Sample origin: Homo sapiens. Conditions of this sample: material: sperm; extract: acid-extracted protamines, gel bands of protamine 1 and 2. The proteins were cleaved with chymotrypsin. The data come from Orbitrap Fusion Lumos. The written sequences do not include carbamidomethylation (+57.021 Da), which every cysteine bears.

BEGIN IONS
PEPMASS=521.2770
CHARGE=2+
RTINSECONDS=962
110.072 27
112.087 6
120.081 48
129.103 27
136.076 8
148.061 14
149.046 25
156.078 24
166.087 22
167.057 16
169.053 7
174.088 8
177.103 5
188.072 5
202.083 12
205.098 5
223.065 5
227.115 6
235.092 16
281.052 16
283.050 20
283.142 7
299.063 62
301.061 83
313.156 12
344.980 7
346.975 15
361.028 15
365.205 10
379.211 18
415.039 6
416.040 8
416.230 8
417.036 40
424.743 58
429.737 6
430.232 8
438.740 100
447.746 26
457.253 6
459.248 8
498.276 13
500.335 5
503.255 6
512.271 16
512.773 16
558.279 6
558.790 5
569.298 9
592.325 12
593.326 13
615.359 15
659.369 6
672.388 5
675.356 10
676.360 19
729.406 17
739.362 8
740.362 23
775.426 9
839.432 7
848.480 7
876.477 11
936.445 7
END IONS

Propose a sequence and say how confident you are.
1. SRKKDGGFF	0.99

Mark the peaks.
[(166.087, "y1+"), (313.156, "y2+"), (500.335, "b4+"), (615.359, "b5+"), (672.388, "b6+"), (729.406, "b7+"), (365.205, "b7++"), (876.477, "b8+"), (438.740, "b8++"), (227.115, "b2-NH3+"), (429.737, "b8-H2O++"), (430.232, "b8-NH3++"), (848.480, "a8+"), (512.271, "parent-H2O++"), (512.773, "parent-NH3++"), (112.087, "Imm-R-NH3"), (120.081, "Imm-F")]

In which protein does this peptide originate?
Cilia- and flagella-associated protein 276 (CFAP276, Q5T5A4), residues 159 to 167.

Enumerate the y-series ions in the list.
y1 and y2.

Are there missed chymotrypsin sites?
No cut occurred after F8, so the count is 1.

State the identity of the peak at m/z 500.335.
For m/z 500.335, the assignment is b4+: the first 4 residues (SRKK), charge 1+.